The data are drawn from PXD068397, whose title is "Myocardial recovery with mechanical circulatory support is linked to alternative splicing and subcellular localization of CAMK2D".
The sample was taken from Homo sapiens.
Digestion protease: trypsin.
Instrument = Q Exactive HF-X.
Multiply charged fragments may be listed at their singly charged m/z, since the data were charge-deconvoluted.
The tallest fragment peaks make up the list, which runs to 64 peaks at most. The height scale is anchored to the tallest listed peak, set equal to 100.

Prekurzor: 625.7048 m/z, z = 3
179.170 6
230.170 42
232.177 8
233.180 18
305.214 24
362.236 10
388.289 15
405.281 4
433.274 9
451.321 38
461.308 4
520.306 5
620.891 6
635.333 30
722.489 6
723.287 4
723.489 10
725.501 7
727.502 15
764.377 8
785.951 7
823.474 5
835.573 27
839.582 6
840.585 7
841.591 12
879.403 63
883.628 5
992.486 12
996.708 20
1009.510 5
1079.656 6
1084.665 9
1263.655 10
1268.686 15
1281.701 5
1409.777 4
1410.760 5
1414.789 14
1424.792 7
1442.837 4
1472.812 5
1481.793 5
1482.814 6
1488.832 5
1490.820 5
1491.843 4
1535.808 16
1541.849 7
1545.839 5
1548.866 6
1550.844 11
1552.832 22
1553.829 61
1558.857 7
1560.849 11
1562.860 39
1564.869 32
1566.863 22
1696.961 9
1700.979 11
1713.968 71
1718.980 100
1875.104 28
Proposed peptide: (+304.21)-GASDEDIK(+304.21)K(+304.21)
ID confidence: weak
Other contenders: (+304.21)-GASDEDLK(+304.21)K(+304.21) (weak)
Mass alone cannot separate the I and L versions.
Peaks accounted for for the first candidate: 305.214 cleaved tag, 362.236 b1, 405.281 a2, 433.274 b2, 451.321 y1, 520.306 b3, 620.891 y5^2+, 635.333 b4, 764.377 b5, 879.403 b6, 883.628 y2, 992.486 b7, 996.708 y3, 1424.792 b8, 1442.837 y7, 1875.104 precursor